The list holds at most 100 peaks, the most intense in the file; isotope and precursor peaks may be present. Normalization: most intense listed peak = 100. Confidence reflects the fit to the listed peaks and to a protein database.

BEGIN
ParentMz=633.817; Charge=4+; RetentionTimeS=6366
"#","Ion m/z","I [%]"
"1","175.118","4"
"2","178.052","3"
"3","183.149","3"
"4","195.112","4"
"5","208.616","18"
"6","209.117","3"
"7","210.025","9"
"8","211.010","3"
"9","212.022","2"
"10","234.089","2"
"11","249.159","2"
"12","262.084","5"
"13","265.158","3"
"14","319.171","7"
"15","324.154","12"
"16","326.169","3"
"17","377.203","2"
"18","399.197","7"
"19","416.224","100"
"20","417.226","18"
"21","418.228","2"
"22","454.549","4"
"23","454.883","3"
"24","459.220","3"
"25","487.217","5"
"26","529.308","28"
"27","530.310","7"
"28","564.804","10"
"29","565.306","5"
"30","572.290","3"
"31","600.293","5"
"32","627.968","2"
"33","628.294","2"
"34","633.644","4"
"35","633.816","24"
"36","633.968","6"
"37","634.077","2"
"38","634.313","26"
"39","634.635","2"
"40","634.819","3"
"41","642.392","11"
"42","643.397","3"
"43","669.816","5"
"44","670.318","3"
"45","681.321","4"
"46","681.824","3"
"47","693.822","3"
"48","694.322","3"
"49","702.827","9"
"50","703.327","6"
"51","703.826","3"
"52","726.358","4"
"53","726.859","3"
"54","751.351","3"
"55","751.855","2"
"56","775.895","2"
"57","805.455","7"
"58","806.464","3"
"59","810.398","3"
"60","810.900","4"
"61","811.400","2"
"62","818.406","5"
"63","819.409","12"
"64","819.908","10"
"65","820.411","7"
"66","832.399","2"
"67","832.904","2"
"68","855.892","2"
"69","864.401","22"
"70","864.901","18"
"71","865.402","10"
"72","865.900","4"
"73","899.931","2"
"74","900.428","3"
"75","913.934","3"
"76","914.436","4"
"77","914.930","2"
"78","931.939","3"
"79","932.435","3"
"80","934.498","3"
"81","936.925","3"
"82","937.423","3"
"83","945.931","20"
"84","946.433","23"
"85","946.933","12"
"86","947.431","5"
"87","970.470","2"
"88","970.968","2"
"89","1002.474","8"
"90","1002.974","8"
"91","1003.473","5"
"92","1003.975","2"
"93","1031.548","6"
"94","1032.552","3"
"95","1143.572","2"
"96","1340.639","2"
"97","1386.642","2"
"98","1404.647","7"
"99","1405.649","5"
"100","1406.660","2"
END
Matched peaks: 175.118 -> y1 | 195.112 -> internal PP | 208.616 -> y4^2 | 209.117 -> y4^2 13C | 234.089 -> internal C[Carbamidomethyl]T-28 | 262.084 -> internal C[Carbamidomethyl]T | 265.158 -> y5^2 | 319.171 -> y3 | 324.154 -> internal PPE | 326.169 -> internal DPI | 399.197 -> y4-17 | 416.224 -> y4 | 417.226 -> y4 13C | 418.228 -> y4 13C2 | 487.217 -> internal PPEY | 529.308 -> y5 | 530.310 -> y5 13C | 564.804 -> y10^2 | 565.306 -> y10^2 13C | 572.290 -> b10^2 | 633.816 -> precursor^4 | 642.392 -> y6 | 643.397 -> y6 13C | 693.822 -> b12-18^2 | 694.322 -> b12-18^2 13C | 702.827 -> b12^2 | 703.327 -> b12^2 13C | 703.826 -> b12^2 13C2 | 751.351 -> b13^2 | 751.855 -> b13^2 13C | 805.455 -> y7 | 806.464 -> y7 13C | 818.406 -> b7 | 855.892 -> b15-17^2 | 864.401 -> b15^2 | 864.901 -> b15^2 13C | 865.402 -> b15^2 13C2 | 865.900 -> b15^2 13C3 | 934.498 -> y8 | 936.925 -> b16-18^2 | 937.423 -> b16-18^2 13C | 945.931 -> b16^2 | 946.433 -> b16^2 13C | 946.933 -> b16^2 13C2 | 947.431 -> b16^2 13C3 | 1002.474 -> b17^2 | 1002.974 -> b17^2 13C | 1003.473 -> b17^2 13C2 | 1003.975 -> b17^2 13C3 | 1031.548 -> y9 | 1032.552 -> y9 13C | 1143.572 -> b10 | 1386.642 -> b12-18 | 1404.647 -> b12 | 1405.649 -> b12 13C | 1406.660 -> b12 13C2
Proposed sequence: KKGLEM[Oxidation]DPIDC[Carbamidomethyl]TPPEYILPGSR
P(correct): 99%
Other contenders: -
Modifications: oxidation on M6 and carbamidomethylation on C11; Formula: C110H178N28O36S2; Backbone bonds with an ion: 11 of 21; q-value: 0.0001; Precursor neutral mass: 2531.239 Da; Stretches of unproven order: K1-D7, P8-D10, C11-T12, G20-S21

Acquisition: Species listed for the study: Homo sapiens and Mus musculus. Digestion was done with trypsin. Measured on Q Exactive.